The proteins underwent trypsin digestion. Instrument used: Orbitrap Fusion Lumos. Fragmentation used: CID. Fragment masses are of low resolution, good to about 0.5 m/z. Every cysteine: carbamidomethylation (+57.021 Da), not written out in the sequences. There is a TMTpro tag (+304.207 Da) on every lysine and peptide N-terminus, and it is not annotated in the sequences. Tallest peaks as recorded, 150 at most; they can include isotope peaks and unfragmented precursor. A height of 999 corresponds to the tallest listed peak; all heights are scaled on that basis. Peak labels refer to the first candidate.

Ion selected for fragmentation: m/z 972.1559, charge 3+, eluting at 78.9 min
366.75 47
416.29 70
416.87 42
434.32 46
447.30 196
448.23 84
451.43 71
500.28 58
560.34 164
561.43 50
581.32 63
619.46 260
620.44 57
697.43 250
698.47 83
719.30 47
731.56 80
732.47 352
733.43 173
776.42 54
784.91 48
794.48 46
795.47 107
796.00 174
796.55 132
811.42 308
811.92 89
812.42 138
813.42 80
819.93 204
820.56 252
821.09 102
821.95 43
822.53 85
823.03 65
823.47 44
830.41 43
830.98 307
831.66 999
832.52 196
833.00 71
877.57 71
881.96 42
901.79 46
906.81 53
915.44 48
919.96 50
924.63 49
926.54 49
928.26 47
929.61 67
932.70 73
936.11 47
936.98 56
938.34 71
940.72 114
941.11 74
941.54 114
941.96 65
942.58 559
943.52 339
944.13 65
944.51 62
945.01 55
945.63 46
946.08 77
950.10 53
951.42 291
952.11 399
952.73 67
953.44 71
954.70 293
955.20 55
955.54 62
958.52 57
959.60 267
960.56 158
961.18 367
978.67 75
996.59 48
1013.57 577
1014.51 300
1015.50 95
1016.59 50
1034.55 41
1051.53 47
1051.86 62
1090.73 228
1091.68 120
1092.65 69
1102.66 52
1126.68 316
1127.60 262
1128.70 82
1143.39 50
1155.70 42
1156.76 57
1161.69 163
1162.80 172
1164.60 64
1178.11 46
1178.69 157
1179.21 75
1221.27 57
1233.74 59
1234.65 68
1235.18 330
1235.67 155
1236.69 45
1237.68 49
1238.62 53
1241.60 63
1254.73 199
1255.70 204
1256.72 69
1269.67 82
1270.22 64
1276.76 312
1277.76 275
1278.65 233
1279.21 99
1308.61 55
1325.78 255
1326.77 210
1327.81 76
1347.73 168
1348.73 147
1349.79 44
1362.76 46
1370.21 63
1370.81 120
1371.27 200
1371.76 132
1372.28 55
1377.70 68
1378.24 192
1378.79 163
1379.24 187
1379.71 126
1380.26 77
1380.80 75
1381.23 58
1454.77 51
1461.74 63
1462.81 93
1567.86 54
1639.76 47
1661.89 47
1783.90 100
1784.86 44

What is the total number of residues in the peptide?
24 residues long.

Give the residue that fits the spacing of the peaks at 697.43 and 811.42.
Here the gap is 113.99, a match for asparagine (N) with its residue mass of 114.04.

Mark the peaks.
- 434.32: b(1)
- 447.30: y(4)
- 560.34: y(5)
- 561.43: y(5) isotope
- 619.46: b(3)
- 620.44: b(3) isotope
- 697.43: y(6)
- 698.47: y(6) isotope
- 732.47: b(4)
- 733.43: b(4) isotope
- 794.48: y(7)-NH3
- 795.47: b(12) 2+
- 811.42: y(7)
- 819.93: y(15) 2+
- 830.98: b(13) 2+
- 877.57: y(16) 2+
- 942.58: y(8)
- 943.52: y(8) isotope
- 959.60: b(6)
- 960.56: b(6) isotope
- 996.59: y(9)-NH3
- 1013.57: y(9)
- 1014.51: y(9) isotope
- 1090.73: b(7)
- 1091.68: b(7) isotope
- 1126.68: y(10)
- 1127.60: y(10) isotope
- 1161.69: b(8)
- 1237.68: y(11)-NH3
- 1254.73: y(11)
- 1276.76: b(9)
- 1277.76: b(9) isotope
- 1325.78: y(12)
- 1326.77: y(12) isotope
- 1347.73: b(10)
- 1348.73: b(10) isotope
- 1370.81: b(23) 2+
- 1461.74: b(11)
- 1567.86: y(14)

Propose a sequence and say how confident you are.
ENALVQMADANQAQLAMNHLSGQR
Match probability: 0.99

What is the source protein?
Polypyrimidine tract-binding protein 3 (PTBP3, O95758), residues 396 to 419.